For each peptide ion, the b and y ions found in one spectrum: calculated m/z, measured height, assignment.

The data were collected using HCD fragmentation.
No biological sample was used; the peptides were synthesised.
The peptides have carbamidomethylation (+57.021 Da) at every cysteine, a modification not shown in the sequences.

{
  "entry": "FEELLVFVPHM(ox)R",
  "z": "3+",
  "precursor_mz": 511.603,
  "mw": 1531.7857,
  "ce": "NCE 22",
  "mz": [277.118, 278.637, 322.154, 328.171, 401.705, 406.161, 451.239, 459.213, 507.781, 519.245, 556.266, 564.323, 628.845, 632.329, 655.334, 693.366, 731.397, 802.403, 878.466, 901.471, 977.534, 1014.555],
  "height": [67, 30, 2, 7, 15, 20, 20, 3, 34, 10, 88, 24, 100, 6, 10, 21, 12, 25, 14, 7, 2, 2],
  "ion": ["b2", "y4^2+", "y2", "y5^2+", "y6^2+", "b3", "y7^2+", "y3", "y8^2+", "b4", "y4", "y9^2+", "y10^2+", "b5", "y5", "y11^2+", "b6", "y6", "b7", "y7", "b8", "y8"]
}

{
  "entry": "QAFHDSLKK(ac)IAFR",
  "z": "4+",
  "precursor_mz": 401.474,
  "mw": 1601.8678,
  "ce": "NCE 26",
  "mz": [175.119, 197.116, 253.658, 322.187, 338.711, 393.224, 402.758, 419.575, 459.300, 464.238, 468.598, 492.277, 502.816, 506.309, 549.291, 560.330, 628.859, 676.414, 702.393, 799.373, 804.509, 927.468],
  "height": [15, 2, 1, 61, 12, 100, 17, 31, 9, 8, 30, 19, 16, 61, 8, 35, 12, 32, 2, 3, 6, 7],
  "ion": ["y1", "y3^2+", "y4^2+", "y2", "y5^2+", "y3", "y6^2+", "y10^3+", "y7^2+", "b8^2+", "y11^3+", "y12^3+", "y8^2+", "y4", "b9^2+", "y9^2+", "y10^2+", "y5", "y11^2+", "b7", "y6", "b8"]
}

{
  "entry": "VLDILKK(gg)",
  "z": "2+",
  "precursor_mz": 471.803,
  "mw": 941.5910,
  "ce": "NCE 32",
  "mz": [213.160, 261.156, 328.187, 389.251, 441.271, 502.335, 615.419, 730.446, 843.530],
  "height": [31, 18, 23, 48, 3, 39, 23, 100, 24],
  "ion": ["b2", "y1", "b3", "y2", "b4", "y3", "y4", "y5", "y6"]
}

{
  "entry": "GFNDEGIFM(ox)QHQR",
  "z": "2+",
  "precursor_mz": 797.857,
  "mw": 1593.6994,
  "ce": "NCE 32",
  "mz": [175.119, 205.097, 303.178, 319.140, 431.703, 434.167, 440.236, 516.756, 563.210, 568.295, 581.277, 620.231, 638.791, 695.812, 715.330, 733.315, 769.346, 862.399, 975.483, 1032.504, 1161.547, 1276.574, 1390.617],
  "height": [35, 40, 59, 16, 11, 25, 56, 11, 6, 51, 17, 6, 13, 21, 38, 5, 2, 100, 19, 70, 24, 16, 8],
  "ion": ["y1", "b2", "y2", "b3", "y6^2+", "b4", "y3", "y8^2+", "b5", "y4", "y9^2+", "b6", "y10^2+", "y11^2+", "y5", "b7", "y12^2+", "y6", "y7", "y8", "y9", "y10", "y11"]
}

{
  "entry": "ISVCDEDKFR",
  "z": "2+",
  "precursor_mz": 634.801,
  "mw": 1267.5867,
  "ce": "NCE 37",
  "mz": [175.119, 201.123, 300.192, 322.187, 405.193, 450.282, 485.208, 534.743, 565.309, 578.259, 694.352, 809.379, 969.409, 1068.478, 1155.510],
  "height": [22, 28, 1, 13, 3, 55, 51, 14, 20, 16, 41, 53, 100, 32, 36],
  "ion": ["y1", "b2", "b3", "y2", "y6^2+", "y3", "y7^2+", "y8^2+", "y4", "y9^2+", "y5", "y6", "y7", "y8", "y9"]
}

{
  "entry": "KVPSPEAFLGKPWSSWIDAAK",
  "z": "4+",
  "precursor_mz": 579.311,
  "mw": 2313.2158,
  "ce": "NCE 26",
  "mz": [147.113, 218.150, 228.171, 255.158, 259.153, 289.187, 319.679, 325.223, 352.192, 355.198, 395.708, 404.214, 412.255, 428.732, 449.235, 485.274, 486.930, 517.298, 535.952, 580.790, 634.996, 638.351, 644.838, 673.349, 696.358, 703.377, 709.388, 719.398, 723.377, 729.381, 729.891, 762.914, 790.409, 803.425, 806.430, 838.943, 856.456, 877.441, 899.470, 903.465, 951.991, 1063.521, 1160.573],
  "height": [6, 3, 12, 9, 3, 4, 10, 4, 5, 12, 4, 12, 25, 13, 3, 6, 4, 27, 8, 28, 9, 48, 5, 100, 7, 13, 56, 4, 3, 3, 83, 5, 11, 62, 8, 38, 37, 7, 4, 5, 3, 3, 40],
  "ion": ["y1", "y2", "b2", "b5^2+", "y5^2+", "y3", "b6^2+", "b3", "y6^2+", "b7^2+", "y7^2+", "y4", "b4", "b8^2+", "y12^3+", "b9^2+", "y13^3+", "y5", "y14^3+", "y10^2+", "y17^3+", "b6", "y11^2+", "y12^2+", "y19^3+", "y6", "b7", "b13^2+", "b20^3+", "y20^3+", "y13^2+", "b14^2+", "y7", "y14^2+", "b15^2+", "y15^2+", "b8", "y8", "b16^2+", "y16^2+", "y17^2+", "y9", "y10"]
}

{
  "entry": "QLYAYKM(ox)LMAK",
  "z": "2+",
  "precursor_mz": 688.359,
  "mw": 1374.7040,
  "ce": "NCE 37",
  "mz": [147.113, 218.150, 242.150, 349.190, 369.206, 405.213, 450.738, 462.274, 486.256, 567.788, 609.310, 737.405, 900.468, 971.505, 1134.569, 1158.569],
  "height": [100, 67, 50, 35, 5, 37, 6, 27, 13, 9, 42, 26, 21, 17, 15, 6],
  "ion": ["y1", "y2", "b2", "y3", "y6^2+", "b3", "y7^2+", "y4", "y8^2+", "y9^2+", "y5", "y6", "y7", "y8", "y9", "b9"]
}

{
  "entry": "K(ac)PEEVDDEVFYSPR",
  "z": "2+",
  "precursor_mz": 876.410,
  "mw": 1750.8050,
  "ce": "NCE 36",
  "mz": [175.119, 268.166, 272.172, 359.204, 397.208, 522.267, 526.251, 669.336, 768.404, 791.357, 855.373, 897.446, 1012.473, 1127.500, 1226.569, 1355.611, 1484.654, 1581.707],
  "height": [23, 53, 43, 25, 56, 32, 27, 52, 33, 5, 4, 73, 66, 100, 61, 54, 38, 36],
  "ion": ["y1", "b2", "y2", "y3", "b3", "y4", "b4", "y5", "y6", "y13^2+", "b7", "y7", "y8", "y9", "y10", "y11", "y12", "y13"]
}

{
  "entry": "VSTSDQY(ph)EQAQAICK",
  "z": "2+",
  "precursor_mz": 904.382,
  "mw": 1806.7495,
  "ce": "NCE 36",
  "mz": [147.113, 187.108, 307.143, 420.228, 491.265, 619.323, 690.360, 818.419, 947.461, 1190.491, 1433.577, 1520.609],
  "height": [16, 10, 100, 26, 45, 18, 35, 15, 22, 16, 4, 5],
  "ion": ["y1", "b2", "y2", "y3", "y4", "y5", "y6", "y7", "y8", "y9", "y11", "y12"]
}

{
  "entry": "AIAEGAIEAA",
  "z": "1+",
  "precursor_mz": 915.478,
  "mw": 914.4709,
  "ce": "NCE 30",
  "mz": [185.128, 256.166, 290.135, 385.208, 442.230, 513.267, 626.351, 755.393],
  "height": [16, 14, 5, 17, 41, 100, 23, 11],
  "ion": ["b2", "b3", "y3", "b4", "b5", "b6", "b7", "b8"]
}

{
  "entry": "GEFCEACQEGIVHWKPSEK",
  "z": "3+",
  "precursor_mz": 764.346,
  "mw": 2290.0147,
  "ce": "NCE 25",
  "mz": [147.113, 187.071, 334.140, 456.240, 460.240, 494.170, 505.775, 588.335, 590.827, 623.213, 655.349, 694.250, 719.378, 774.414, 799.393, 834.912, 899.433, 911.473, 979.448, 1010.542, 1052.983, 1180.647, 1309.690],
  "height": [5, 27, 21, 7, 32, 9, 3, 11, 13, 4, 11, 3, 14, 15, 62, 93, 100, 15, 95, 8, 50, 8, 4],
  "ion": ["y1", "b2", "b3", "y7^2+", "y4", "b4", "y8^2+", "y5", "y10^2+", "b5", "y11^2+", "b6", "y12^2+", "y6", "y13^2+", "y14^2+", "y15^2+", "y7", "y16^2+", "y8", "y17^2+", "y10", "y11"]
}

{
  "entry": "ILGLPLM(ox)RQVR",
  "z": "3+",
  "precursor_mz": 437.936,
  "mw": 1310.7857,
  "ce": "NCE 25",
  "mz": [227.175, 284.197, 458.263, 514.805, 543.316, 599.858],
  "height": [7, 3, 10, 2, 100, 33],
  "ion": ["b2", "b3", "y7^2+", "y8^2+", "y9^2+", "y10^2+"]
}